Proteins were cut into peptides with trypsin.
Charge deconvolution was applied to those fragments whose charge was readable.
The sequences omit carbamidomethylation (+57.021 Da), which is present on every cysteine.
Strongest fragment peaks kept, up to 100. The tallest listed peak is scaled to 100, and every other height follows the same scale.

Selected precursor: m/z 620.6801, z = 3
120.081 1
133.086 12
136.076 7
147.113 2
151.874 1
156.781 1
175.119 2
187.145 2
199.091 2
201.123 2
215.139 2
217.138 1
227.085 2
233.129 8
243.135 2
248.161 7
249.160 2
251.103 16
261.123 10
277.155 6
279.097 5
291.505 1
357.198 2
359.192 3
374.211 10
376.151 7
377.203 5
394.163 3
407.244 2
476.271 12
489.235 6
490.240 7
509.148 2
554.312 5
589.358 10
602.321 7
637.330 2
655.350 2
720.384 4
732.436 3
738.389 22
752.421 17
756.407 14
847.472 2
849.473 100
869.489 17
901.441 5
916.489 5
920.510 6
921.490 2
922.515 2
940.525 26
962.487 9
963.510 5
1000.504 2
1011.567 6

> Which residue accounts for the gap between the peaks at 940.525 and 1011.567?
The residue mass of alanine (A) is 71.037, which matches the gap of 71.042.

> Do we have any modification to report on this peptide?
Modifications to report: none.

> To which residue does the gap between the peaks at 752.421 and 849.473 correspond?
Difference 97.052, in line with proline (P) (residue mass 97.053).

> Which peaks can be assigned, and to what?
- y1 +K, 147.11
- y2 +T, 248.16
- y3 +E, 377.20
- y4 +V, 476.27
- y5 +L, 589.36
- y6 +Y, 752.42
- y7 +P, 849.47
- y8 +A, 920.51
- b4, 407.24
- b5 +F, 554.31
- b6 +T, 655.35
- b7 +T, 756.41
- b8 +L, 869.49
- b9 +A, 940.53
- b10 +A, 1011.57
- y3-H2O, 359.19
- b7-H2O, 738.39
- b9-H2O, 922.52
- internal-TL-CO, 187.15
- internal-TL, 215.14
- internal-PY-CO, 233.13
- internal-YL-CO, 249.16
- internal-PY, 261.12
- internal-YL, 277.16
- internal-PYL, 374.21
- internal-PYLVE, 602.32
- immonium F, 120.08
- immonium Y, 136.08

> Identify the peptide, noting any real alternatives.
AVVHFTTLAAPYLVETK 99%

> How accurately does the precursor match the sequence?
The computed m/z is 620.6804; the error is therefore -0.4 ppm.

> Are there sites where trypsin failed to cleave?
Missed sites: 0.

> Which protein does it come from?
Uncharacterized protein LOC113502807 (LOC113502807, A0A7E5WHZ7, Trichoplusia ni), residues 117 to 133.

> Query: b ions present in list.
b4, b5, b6, b7, b8, b9 and b10.